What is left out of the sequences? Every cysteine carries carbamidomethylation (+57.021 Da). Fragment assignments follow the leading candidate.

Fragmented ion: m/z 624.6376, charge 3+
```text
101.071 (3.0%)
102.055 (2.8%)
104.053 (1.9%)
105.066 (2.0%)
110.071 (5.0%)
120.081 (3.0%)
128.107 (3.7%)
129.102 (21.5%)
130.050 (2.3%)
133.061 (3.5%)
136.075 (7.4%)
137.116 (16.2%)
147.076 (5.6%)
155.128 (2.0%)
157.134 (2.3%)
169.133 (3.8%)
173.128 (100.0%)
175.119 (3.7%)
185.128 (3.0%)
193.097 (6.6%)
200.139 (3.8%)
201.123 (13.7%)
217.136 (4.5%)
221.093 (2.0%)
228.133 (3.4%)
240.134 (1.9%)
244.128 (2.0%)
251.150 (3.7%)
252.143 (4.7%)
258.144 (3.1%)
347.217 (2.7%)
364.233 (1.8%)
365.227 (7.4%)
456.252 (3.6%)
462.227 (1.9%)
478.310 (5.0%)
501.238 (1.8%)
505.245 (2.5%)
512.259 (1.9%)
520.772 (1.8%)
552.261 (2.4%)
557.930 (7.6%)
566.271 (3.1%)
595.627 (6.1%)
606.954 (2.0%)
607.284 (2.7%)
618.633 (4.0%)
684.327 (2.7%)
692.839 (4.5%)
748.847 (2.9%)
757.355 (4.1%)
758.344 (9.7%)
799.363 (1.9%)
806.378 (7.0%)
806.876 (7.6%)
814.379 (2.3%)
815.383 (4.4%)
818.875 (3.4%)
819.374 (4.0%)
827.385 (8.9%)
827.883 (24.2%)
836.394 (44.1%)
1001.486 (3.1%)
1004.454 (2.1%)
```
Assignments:
- 175.119: y1
- 456.252: y6^2
- 520.772: y7^2
- 692.839: y10^2
- 757.355: y11^2
- 836.394: y13^2
- 557.930: y13^3
- 595.627: y14^3
- 201.123: b2
- 258.144: b3
- 512.259: y7-NH3^2
- 684.327: y10-NH3^2
- 748.847: y11-NH3^2
- 799.363: y12-NH3^2
- 827.385: y13-H2O^2
- 827.883: y13-NH3^2
- 240.134: b3-H2O
- 173.128: a2
- 618.633: parent-H2O^3
- 102.055: imm. E
- 120.081: imm. F
- 136.075: imm. Y
Candidate: SIGTENTEENRRFYR, 99%
Modifications: none; Chemical formula: C78H122N26O28; Calculated monoisotopic mass: 1870.8922 Da; Matched intensity: 58%; Measured neutral mass: 1870.891 Da; Order not fixed by the main ion series: N6-E8, N10-Y14

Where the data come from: The specimen is from Homo sapiens. Fragmentation was carried out by HCD.